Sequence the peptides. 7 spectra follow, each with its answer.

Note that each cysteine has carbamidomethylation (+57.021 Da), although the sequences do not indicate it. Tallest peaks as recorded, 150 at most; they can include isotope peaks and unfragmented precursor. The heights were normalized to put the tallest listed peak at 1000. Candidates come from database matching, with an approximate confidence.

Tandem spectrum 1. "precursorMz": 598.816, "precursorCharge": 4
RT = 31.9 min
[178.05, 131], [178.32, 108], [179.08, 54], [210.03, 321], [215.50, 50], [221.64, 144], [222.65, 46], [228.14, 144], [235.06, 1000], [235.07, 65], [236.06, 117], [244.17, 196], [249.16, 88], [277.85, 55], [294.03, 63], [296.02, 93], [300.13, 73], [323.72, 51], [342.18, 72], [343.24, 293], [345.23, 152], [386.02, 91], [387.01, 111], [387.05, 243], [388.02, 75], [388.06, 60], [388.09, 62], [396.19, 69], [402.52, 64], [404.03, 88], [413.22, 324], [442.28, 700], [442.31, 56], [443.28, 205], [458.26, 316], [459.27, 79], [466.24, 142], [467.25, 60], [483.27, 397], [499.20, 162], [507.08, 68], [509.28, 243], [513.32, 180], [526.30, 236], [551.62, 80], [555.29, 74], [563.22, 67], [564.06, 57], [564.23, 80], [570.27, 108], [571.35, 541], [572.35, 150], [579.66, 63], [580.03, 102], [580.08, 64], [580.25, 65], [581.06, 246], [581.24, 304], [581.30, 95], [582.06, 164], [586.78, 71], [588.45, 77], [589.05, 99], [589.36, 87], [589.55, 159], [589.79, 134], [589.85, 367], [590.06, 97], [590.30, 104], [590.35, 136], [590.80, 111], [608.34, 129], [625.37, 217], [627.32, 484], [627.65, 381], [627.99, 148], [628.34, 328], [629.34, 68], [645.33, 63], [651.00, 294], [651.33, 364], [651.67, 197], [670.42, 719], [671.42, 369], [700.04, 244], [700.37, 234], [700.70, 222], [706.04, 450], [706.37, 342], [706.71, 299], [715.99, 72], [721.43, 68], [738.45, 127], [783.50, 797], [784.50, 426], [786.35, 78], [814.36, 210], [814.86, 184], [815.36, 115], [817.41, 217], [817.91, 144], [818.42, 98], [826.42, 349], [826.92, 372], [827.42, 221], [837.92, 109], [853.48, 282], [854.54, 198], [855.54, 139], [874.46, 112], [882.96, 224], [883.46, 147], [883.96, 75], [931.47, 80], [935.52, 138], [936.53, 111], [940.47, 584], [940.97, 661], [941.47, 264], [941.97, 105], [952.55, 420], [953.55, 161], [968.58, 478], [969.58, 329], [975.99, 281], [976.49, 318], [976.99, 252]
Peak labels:
- y3 +IGR, 345.23
- y4 +P, 442.28
- y4²⁺, 221.64
- y5 +A, 513.32
- y6 +D, 628.34
- y20³⁺, 706.04
- b11²⁺, 608.34
- b15²⁺, 826.42
- b16²⁺ +I, 882.96
- b17²⁺ +D, 940.47
- b17³⁺, 627.32
- b18²⁺ +A, 975.99
- b18³⁺, 651.00
- b15-H2O²⁺, 817.41
- b17-H2O²⁺, 931.47
- a2, 249.16
- y4 M+1, 443.28
- b17³⁺ M+1, 627.65
- b17³⁺ M+2, 627.99
- y6 M+1, 629.34
- b18³⁺ M+1, 651.33
- b18³⁺ M+2, 651.67
- y20³⁺ M+1, 706.37
- y20³⁺ M+2, 706.71
- b15-H2O²⁺ M+1, 817.91
- b15-H2O²⁺ M+2, 818.42
- b15²⁺ M+1, 826.92
- b15²⁺ M+2, 827.42
- b16²⁺ M+1, 883.46
- b17²⁺ M+1, 940.97
- b17²⁺ M+2, 941.47
- b17²⁺ M+3, 941.97
- b18²⁺ M+1, 976.49
- b18²⁺ M+2, 976.99
Possible identities: {"YIALVHGNIPHDYGTIDAPIGR": "probable, 90%"}
Measured neutral mass: 2391.235 Da

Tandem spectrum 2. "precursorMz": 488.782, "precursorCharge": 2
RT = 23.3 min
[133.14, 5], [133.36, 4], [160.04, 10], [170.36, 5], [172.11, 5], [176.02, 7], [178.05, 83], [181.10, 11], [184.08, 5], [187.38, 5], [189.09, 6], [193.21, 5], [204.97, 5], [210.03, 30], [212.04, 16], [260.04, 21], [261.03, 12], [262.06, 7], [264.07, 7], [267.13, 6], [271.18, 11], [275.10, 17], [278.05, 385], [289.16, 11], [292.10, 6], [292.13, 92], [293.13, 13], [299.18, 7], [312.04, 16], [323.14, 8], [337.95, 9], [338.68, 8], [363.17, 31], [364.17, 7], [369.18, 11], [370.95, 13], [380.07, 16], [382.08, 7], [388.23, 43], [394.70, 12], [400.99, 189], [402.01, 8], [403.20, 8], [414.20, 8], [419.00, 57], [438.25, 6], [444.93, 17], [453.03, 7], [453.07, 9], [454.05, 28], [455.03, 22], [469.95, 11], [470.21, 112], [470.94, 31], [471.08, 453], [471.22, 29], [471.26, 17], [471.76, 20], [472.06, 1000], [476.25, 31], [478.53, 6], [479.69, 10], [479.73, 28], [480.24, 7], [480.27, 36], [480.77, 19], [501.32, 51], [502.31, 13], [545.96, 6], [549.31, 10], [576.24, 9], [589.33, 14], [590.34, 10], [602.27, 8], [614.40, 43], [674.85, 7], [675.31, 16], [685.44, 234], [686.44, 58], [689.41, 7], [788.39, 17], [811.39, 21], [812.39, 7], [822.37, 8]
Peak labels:
- y2 +NR, 289.16
- y3 +V, 388.23
- y4 +L, 501.32
- y5 +L, 614.40
- y6 +A, 685.44
- b2 +YQ, 292.13
- b3 +A, 363.17
- b4 +L, 476.25
- b5 +L, 589.33
- b2-NH3, 275.10
- precursor-NH3²⁺, 480.27
- b2 M+1, 293.13
- b3 M+1, 364.17
- precursor-NH3²⁺ M+1, 480.77
- y4 M+1, 502.31
- b5 M+1, 590.34
- y6 M+1, 686.44
Possible identities: {"YQALLVNR": "confident, 99%"}
Measured neutral mass: 975.549 Da

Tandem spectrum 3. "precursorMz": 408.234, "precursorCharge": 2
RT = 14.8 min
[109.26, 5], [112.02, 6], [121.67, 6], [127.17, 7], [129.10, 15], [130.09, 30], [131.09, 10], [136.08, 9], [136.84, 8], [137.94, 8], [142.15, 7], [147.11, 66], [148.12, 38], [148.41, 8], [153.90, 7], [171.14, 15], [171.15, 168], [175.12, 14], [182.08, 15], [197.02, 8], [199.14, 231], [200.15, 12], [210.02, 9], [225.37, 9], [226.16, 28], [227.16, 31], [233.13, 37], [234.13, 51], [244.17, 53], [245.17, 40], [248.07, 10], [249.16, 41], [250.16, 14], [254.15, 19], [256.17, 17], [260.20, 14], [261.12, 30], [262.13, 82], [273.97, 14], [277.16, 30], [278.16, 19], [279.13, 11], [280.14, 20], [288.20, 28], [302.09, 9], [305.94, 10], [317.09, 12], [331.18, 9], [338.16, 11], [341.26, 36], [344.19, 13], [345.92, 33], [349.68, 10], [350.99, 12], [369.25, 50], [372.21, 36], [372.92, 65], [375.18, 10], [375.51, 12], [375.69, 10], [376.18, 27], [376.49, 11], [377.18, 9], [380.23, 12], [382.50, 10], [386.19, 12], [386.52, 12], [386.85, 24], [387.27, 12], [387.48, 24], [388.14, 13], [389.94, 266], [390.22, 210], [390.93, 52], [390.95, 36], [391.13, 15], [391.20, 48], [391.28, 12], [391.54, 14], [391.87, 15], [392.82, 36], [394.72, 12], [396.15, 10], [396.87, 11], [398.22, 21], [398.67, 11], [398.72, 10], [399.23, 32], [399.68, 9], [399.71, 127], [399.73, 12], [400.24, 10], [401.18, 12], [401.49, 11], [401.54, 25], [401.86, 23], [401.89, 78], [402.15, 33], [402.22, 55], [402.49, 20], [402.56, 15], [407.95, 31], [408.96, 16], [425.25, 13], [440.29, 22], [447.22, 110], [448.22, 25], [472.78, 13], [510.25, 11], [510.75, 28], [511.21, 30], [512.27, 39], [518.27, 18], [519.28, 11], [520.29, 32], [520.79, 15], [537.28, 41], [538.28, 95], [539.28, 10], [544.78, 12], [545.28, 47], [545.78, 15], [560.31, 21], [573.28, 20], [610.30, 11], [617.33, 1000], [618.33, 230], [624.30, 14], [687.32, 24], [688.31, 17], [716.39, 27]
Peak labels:
- y1 +K, 147.11
- y4 +GGD, 376.18
- y5 +A, 447.22
- y6 +I, 560.31
- y7 +G, 617.33
- y8 +V, 716.39
- b2 +VV, 199.14
- b3 +G, 256.17
- b4 +I, 369.25
- b5 +A, 440.29
- y1-H2O, 129.10
- y1-NH3, 130.09
- a2, 171.15
- a4, 341.26
- precursor-H2O²⁺, 399.23
- b2 M+1, 200.15
- y4 M+1, 377.18
- precursor-H2O²⁺ M+1, 399.73
- y5 M+1, 448.22
- y7 M+1, 618.33
Possible identities: {"VVGIAGGDK": "confident, 99%"}
Measured neutral mass: 814.453 Da

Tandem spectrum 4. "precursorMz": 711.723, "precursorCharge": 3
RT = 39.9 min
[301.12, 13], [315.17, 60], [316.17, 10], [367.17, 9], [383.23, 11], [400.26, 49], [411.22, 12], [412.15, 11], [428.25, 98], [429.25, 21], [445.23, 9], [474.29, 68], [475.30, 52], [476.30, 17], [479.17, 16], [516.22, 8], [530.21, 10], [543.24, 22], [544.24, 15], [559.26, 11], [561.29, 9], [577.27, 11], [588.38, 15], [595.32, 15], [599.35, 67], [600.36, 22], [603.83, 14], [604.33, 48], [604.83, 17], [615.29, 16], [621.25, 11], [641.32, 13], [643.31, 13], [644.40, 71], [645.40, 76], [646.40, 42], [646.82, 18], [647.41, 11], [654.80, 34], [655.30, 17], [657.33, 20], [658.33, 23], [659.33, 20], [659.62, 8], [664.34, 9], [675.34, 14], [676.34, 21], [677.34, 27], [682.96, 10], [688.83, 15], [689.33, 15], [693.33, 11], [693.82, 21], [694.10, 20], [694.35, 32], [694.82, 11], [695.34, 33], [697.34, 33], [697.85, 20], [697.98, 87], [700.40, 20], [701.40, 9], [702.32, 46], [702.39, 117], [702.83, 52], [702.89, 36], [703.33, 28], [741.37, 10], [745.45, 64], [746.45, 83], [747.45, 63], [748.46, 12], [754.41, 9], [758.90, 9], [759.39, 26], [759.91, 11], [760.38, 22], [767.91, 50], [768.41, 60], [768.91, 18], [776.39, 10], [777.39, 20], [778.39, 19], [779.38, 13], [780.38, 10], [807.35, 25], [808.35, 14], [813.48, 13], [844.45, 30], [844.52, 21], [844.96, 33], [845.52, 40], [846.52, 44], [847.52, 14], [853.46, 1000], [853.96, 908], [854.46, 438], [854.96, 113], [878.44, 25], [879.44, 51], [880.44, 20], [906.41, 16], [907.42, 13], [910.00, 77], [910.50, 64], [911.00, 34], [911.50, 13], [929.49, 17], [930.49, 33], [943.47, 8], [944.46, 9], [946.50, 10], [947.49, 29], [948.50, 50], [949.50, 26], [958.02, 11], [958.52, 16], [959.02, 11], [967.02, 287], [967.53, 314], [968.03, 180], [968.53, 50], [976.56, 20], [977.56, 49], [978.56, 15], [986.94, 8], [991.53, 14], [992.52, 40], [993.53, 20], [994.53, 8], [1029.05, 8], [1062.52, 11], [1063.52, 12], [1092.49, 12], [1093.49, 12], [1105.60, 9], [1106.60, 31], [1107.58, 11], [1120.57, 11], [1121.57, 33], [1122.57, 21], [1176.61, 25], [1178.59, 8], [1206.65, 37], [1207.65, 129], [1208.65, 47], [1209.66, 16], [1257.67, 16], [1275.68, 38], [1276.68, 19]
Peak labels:
- y6, 599.35
- y7 +T, 700.40
- y8 +L, 813.48
- y12²⁺, 641.32
- y14²⁺ +II, 754.41
- y16²⁺ +PT, 853.46
- y17²⁺ +I, 910.00
- y18²⁺ +N, 967.02
- b3 +SLN, 315.17
- b4 +I, 428.25
- b14²⁺, 767.91
- y16-H2O²⁺, 844.45
- y18-H2O²⁺, 958.02
- y18-NH3²⁺, 958.52
- b4-NH3, 411.22
- b14-H2O²⁺, 758.90
- b14-NH3²⁺, 759.39
- a4, 400.26
- b3 M+1, 316.17
- b4 M+1, 429.25
- y6 M+1, 600.36
- y7 M+1, 701.40
- b14²⁺ M+1, 768.41
- b14²⁺ M+2, 768.91
- y16-H2O²⁺ M+1, 844.96
- y16²⁺ M+1, 853.96
- y16²⁺ M+2, 854.46
- y16²⁺ M+3, 854.96
- y17²⁺ M+1, 910.50
- y17²⁺ M+2, 911.00
- y17²⁺ M+3, 911.50
- y18-NH3²⁺ M+1, 959.02
- y18²⁺ M+1, 967.53
- y18²⁺ M+2, 968.03
- y18²⁺ M+3, 968.53
Possible identities: {"SLNIPTIIHESDLTPGLANK": "probable, 90%"}
Protein match: UDP-N-acetylglucosamine--N-acetylmuramyl-(pentapeptide) pyrophosphoryl-undecaprenol N-acetylglucosamine transferase (murG, P65481) | Measured neutral mass: 2132.147 Da

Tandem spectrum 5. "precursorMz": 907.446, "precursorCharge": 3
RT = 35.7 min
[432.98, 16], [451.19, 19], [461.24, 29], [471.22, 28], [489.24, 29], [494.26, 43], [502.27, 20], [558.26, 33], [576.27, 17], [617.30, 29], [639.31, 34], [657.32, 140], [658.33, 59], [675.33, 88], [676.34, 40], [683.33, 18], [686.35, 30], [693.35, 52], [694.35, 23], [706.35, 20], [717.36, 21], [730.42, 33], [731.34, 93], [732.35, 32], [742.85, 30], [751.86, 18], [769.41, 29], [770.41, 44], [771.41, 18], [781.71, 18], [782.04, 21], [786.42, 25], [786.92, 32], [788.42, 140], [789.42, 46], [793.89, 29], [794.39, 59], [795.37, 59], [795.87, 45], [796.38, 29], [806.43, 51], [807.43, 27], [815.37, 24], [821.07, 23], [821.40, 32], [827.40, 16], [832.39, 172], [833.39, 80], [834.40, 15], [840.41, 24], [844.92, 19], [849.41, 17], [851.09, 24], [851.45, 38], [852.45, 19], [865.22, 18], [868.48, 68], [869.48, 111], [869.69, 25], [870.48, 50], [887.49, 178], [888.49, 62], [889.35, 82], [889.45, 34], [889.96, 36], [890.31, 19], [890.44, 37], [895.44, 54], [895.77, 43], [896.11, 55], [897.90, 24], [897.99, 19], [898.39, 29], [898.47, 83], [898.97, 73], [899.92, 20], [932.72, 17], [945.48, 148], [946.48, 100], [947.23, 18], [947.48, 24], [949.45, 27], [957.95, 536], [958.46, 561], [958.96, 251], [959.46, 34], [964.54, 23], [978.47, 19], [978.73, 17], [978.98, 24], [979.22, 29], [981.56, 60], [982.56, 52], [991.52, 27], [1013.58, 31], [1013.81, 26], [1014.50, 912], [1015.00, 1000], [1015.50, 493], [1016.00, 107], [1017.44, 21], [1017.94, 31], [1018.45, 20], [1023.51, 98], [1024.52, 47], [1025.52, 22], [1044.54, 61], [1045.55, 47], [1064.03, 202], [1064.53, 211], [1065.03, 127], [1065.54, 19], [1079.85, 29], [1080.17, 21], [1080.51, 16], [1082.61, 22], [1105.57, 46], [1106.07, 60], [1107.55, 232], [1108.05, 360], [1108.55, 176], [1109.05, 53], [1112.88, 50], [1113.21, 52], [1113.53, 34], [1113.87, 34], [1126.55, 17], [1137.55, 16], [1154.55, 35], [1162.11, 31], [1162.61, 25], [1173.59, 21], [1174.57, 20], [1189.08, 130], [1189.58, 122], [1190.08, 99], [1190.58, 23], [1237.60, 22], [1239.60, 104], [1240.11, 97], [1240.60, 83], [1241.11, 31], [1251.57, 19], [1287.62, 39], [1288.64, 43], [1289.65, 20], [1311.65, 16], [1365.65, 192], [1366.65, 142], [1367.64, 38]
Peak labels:
- y5, 639.31
- y9, 1023.51
- y10 +M, 1154.55
- y12 +PN, 1365.65
- y12²⁺, 683.33
- y13²⁺ +H, 751.86
- y14²⁺ +S, 795.37
- y17²⁺ +VPE, 957.95
- y18²⁺ +I, 1014.50
- y19²⁺ +V, 1064.03
- y20²⁺ +S, 1107.55
- y21²⁺ +Y, 1189.08
- y22²⁺ +T, 1239.60
- b6, 693.35
- b7 +I, 806.43
- b15²⁺, 849.41
- y11-NH3, 1251.57
- y13-H2O²⁺, 742.85
- y17-NH3²⁺, 949.45
- y23-NH3²⁺, 1287.62
- b4-H2O, 489.24
- b5-H2O, 576.27
- b6-H2O, 675.33
- b7-H2O, 788.42
- b8-H2O, 887.49
- b15-H2O²⁺, 840.41
- PESH internal, 451.19
- b6-H2O M+1, 676.34
- b6 M+1, 694.35
- b7-H2O M+1, 789.42
- y14²⁺ M+1, 795.87
- y14²⁺ M+2, 796.38
- b7 M+1, 807.43
- b8-H2O M+1, 888.49
- y17²⁺ M+1, 958.46
- y17²⁺ M+2, 958.96
- y17²⁺ M+3, 959.46
- y18²⁺ M+1, 1015.00
- y18²⁺ M+2, 1015.50
- y18²⁺ M+3, 1016.00
- y9 M+1, 1024.52
- y9 M+2, 1025.52
- y19²⁺ M+1, 1064.53
- y19²⁺ M+2, 1065.03
- y19²⁺ M+3, 1065.54
- y20²⁺ M+1, 1108.05
- y20²⁺ M+2, 1108.55
- y20²⁺ M+3, 1109.05
- y21²⁺ M+1, 1189.58
- y21²⁺ M+2, 1190.08
- y21²⁺ M+3, 1190.58
- y22²⁺ M+1, 1240.11
- y22²⁺ M+2, 1240.60
- y22²⁺ M+3, 1241.11
- y12 M+1, 1366.65
- y12 M+2, 1367.64
Possible identities: {"ELTYSVIVPESHPNMPSTVTEAYR": "confident, 99%"}
Measured neutral mass: 2719.316 Da

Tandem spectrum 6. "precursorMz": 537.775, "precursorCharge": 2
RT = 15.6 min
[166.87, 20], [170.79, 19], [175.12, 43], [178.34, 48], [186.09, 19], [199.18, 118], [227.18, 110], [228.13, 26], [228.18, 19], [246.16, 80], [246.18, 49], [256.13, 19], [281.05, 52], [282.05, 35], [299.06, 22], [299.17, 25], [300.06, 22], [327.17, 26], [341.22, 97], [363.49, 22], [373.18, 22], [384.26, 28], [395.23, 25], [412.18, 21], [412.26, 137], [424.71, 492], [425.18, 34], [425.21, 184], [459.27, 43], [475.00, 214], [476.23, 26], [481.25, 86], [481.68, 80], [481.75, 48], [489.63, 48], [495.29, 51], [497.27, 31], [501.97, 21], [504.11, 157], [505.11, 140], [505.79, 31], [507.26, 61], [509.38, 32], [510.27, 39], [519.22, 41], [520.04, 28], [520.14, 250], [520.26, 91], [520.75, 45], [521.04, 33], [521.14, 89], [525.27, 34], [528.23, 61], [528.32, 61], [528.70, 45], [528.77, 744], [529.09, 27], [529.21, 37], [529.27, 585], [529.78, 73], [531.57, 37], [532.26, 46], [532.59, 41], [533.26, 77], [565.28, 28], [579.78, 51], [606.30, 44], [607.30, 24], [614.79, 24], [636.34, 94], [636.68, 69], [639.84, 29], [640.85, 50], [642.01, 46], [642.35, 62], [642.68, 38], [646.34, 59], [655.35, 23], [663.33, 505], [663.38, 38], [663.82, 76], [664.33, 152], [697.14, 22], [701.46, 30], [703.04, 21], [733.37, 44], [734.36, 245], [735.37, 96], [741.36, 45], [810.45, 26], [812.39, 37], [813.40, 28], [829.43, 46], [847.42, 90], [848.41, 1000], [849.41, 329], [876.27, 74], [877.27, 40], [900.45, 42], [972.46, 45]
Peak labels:
- y2 +VK, 246.18
- y4 +DD, 476.23
- y5 +G, 533.26
- y6 +L, 646.34
- y7 +S, 733.37
- y8 +N, 847.42
- b2 +QV, 228.13
- b4-NH3, 412.18
- b5-NH3, 525.27
- precursor-H2O²⁺, 528.77
- precursor-H2O²⁺ M+1, 529.27
- precursor-H2O²⁺ M+2, 529.78
Possible identities: {"QVNSLGDDVK": "confident, 99%"}
Measured neutral mass: 1073.535 Da

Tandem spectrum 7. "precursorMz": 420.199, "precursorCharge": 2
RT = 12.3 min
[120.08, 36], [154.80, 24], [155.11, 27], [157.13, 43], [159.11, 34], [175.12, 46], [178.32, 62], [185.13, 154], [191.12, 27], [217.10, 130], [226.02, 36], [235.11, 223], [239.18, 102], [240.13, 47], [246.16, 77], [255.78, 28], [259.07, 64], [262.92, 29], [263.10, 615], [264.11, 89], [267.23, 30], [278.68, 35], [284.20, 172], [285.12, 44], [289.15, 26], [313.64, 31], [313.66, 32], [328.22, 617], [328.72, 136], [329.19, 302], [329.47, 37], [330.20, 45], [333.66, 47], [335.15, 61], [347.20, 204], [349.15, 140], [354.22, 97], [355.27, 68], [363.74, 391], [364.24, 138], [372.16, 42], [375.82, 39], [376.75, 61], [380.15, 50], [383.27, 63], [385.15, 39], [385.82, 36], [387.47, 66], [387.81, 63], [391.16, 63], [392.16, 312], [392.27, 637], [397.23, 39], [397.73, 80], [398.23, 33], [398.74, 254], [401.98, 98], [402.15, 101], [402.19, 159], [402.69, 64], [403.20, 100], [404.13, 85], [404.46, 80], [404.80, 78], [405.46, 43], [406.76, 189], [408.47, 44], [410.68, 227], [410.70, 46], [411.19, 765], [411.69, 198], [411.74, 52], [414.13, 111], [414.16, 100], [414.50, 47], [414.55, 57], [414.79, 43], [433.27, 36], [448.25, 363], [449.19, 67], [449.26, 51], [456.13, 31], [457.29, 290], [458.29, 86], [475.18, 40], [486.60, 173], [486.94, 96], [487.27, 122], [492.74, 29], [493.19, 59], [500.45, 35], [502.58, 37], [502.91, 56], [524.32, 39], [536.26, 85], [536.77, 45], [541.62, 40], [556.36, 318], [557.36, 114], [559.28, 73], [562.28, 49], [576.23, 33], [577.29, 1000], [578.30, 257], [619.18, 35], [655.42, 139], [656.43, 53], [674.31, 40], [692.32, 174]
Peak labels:
- y1 +R, 175.12
- y2 +A, 246.16
- y3 +T, 347.20
- y4 +T, 448.25
- y5 +E, 577.29
- y5²⁺, 289.15
- y6 +D, 692.32
- b2 +FD, 263.10
- b4 +ET, 493.19
- y3-H2O, 329.19
- y5-H2O, 559.28
- y6-H2O, 674.31
- b4-H2O, 475.18
- b5-H2O, 576.23
- a2, 235.11
- precursor-H2O²⁺, 411.19
- immonium F, 120.08
- b2 M+1, 264.11
- y3-H2O M+1, 330.20
- precursor-H2O²⁺ M+1, 411.69
- y4 M+1, 449.26
- y5 M+1, 578.30
Possible identities: {"FDETTAR": "confident, 99%"}
Protein match: Coproheme decarboxylase (chdC, Q99W24) | Measured neutral mass: 838.383 Da

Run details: The sample is from Staphylococcus aureus. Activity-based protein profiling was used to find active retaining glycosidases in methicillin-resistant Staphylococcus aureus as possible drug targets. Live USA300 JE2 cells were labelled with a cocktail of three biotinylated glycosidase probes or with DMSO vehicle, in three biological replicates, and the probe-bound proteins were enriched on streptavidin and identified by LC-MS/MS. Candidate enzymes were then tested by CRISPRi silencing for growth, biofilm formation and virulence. The sample: strain: USA300 JE2; material: cells; medium: tryptic soy agar with 100 mM MgCl2; time: 24 h growth; extract: streptavidin enrichment of probe-labelled proteins. The protease here was trypsin. Instrument: LTQ Orbitrap, CID.